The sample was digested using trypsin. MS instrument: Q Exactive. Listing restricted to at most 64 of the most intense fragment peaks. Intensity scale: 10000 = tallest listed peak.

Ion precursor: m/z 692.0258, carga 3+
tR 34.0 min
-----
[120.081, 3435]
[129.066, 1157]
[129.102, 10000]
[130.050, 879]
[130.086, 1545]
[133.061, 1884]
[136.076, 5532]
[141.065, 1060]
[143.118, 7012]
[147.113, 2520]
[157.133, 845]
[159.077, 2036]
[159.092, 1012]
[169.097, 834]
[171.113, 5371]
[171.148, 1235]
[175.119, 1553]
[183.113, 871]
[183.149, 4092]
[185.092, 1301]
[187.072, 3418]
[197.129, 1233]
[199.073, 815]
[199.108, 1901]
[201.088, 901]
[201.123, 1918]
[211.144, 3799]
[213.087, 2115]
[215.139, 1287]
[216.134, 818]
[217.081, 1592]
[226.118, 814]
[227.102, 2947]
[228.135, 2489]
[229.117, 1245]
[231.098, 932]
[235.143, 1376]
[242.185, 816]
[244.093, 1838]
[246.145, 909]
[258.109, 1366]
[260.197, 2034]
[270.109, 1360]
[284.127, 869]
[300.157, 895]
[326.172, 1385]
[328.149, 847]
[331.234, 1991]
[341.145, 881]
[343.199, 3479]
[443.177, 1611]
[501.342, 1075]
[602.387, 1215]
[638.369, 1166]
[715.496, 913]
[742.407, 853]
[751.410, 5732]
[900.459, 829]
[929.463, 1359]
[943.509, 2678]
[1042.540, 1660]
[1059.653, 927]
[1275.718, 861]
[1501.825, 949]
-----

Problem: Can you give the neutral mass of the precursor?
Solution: A neutral mass of 2073.056 Da follows from (m/z − 1.00728) × 3.

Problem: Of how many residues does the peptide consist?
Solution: 20 residues long.

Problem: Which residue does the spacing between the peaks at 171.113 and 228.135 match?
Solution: Measured gap 57.022 versus residue mass 57.021: a match to glycine (G).

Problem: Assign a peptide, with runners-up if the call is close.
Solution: VAGETDPETDSEKLTGIALK - 99%

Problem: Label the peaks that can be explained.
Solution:
  129.102 y(1)-H2O+
  130.086 y(1)-NH3+
  143.118 a(2)+
  147.113 y(1)+
  171.113 b(2)+
  228.135 b(3)+
  242.185 y(2)-H2O+
  258.109 int(AGE)
  260.197 y(2)+
  328.149 int(PET)
  331.234 y(3)+
  343.199 int(TGIA)
  443.177 int(ETDP)
  501.342 y(5)+
  602.387 y(6)+
  638.369 y(12)++
  742.407 y(14)-H2O++
  751.410 y(14)++
  1059.653 y(10)+
  1275.718 y(12)+
  1501.825 y(14)+

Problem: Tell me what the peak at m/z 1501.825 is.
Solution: Ion: y(14)+. m/z: 1501.825. Corresponds to the last 14 residues (PETDSEKLTGIALK), charge 1+.

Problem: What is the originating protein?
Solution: NEDD8-activating enzyme E1 regulatory subunit (AA0117_g6489, A0A177DKA1, Alternaria alternata), residues 460 to 479.

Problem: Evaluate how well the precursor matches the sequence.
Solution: Calc. m/z 692.0232, error +3.8 ppm.

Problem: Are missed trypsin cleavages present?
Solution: 1, C-terminal to K13.